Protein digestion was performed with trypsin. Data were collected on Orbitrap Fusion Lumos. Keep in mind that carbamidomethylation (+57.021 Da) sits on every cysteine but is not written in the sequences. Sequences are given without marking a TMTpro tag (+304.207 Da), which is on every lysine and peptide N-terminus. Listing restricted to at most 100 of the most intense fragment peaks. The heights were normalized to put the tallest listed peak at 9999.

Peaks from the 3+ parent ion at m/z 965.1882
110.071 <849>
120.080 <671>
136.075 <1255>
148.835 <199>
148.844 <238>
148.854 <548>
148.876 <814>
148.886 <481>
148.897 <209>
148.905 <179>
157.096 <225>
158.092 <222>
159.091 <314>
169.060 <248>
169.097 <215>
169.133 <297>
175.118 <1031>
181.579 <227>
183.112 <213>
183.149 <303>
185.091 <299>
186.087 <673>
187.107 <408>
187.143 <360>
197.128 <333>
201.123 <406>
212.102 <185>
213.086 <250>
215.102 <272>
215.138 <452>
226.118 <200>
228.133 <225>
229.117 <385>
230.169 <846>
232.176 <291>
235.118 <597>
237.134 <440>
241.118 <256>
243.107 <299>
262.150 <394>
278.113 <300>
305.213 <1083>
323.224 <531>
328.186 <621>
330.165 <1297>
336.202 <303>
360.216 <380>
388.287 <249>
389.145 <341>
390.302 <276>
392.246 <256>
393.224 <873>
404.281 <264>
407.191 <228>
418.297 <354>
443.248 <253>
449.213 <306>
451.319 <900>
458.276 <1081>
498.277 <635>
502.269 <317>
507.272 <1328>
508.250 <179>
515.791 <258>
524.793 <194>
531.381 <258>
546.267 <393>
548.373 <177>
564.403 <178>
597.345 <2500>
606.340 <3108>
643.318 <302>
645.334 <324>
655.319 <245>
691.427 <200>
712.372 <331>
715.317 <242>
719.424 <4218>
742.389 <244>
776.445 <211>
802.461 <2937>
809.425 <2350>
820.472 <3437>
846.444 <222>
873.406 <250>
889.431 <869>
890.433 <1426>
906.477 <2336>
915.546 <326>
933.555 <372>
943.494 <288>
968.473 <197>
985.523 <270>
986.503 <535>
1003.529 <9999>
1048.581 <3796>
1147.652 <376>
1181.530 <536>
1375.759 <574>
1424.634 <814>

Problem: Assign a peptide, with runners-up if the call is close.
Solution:
1. SDVLTLDVLDVVTTDPPPDVHVSR	confident, 99%

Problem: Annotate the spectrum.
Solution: 110.07 is imm H; 158.09 is y1-NH3; 169.10 is internal-VS-H2O; 175.12 is y1; 183.11 is internal-VT-H2O; 185.09 is internal-DP-CO; 187.11 is internal-VS; 187.14 is internal-LT-CO; 197.13 is internal-LT-H2O; 201.12 is internal-VT; 213.09 is internal-DP; 215.10 is internal-DV; 215.14 is internal-LT; 229.12 is internal-LD; 237.13 is internal-VH; 262.15 is y2; 305.21 is whole tag; 328.19 is internal-DVL; 330.17 is internal-TLD; 336.20 is internal-VHV; 392.25 is b1; 407.19 is internal-DPPP; 443.25 is internal-LTLD; 449.21 is internal-PDVH; 498.28 is y4; 502.27 is y9++; 507.27 is b2; 546.27 is internal-PPDVH; 597.35 is y5; 606.34 is b3; 643.32 is internal-PPPDVH; 645.33 is internal-PPDVHV; 691.43 is a4; 712.37 is y6; 719.42 is b4; 802.46 is b5-H2O; 809.43 is y7; 820.47 is b5; 906.48 is y8; 915.55 is b6-H2O; 933.56 is b6; 985.52 is y9-H2O; 986.50 is y9-NH3; 1003.53 is y9; 1048.58 is b7; 1147.65 is b8; 1375.76 is b10

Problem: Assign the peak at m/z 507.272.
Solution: It is b2 at m/z 507.272: the first 2 residues (SD), charge 1+.

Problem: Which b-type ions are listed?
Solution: b1, b2, b3, b4, b5, b6, b7, b8 and b10.

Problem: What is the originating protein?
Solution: Cytokine receptor-like factor 1 (Crlf1, Q9JM58), residues 225 to 248.

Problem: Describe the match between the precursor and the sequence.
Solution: The calculated value is m/z 965.1874, and the resulting error is +0.8 ppm.